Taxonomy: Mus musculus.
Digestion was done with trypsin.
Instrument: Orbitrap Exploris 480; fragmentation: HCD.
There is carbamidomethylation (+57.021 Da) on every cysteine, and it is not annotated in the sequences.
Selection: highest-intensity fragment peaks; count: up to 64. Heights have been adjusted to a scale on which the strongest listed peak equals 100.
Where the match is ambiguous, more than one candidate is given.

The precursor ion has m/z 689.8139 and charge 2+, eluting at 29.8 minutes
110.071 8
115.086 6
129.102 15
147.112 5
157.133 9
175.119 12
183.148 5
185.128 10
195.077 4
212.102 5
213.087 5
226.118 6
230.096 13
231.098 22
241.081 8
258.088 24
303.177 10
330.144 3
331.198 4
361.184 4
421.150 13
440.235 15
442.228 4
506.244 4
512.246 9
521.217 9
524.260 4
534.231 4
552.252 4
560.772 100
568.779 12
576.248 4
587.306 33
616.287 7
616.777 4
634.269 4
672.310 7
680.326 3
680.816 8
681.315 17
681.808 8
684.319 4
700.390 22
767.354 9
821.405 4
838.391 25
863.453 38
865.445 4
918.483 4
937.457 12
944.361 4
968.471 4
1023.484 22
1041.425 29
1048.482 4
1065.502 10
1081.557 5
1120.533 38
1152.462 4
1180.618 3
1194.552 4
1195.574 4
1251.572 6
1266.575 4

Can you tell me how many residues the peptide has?
The peptide is 10 residues long.

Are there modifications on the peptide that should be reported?
No, there is none to report.

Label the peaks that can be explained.
175.119  y1 +R
303.177  y2 +Q
440.235  y3 +H
587.306  y4 +F
700.390  y5 +I
863.453  y6 +Y
1023.484  y7 +C
512.246  y7(2+)
1120.533  y8 +P
560.772  y8(2+)
616.287  y9-18(2+)
616.777  y9-17(2+)
241.081  b2-18
231.098  a2
680.816  parent-18(2+)
110.071  imm(H)

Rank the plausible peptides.
#1 EEPCYIFHQR: 99%
Apparently also in the isolation window: IAEQVASFQEEK (2+), giving y1 147.112, b2 185.128, b4 442.228, y5 680.326, y6 767.354, y7 838.391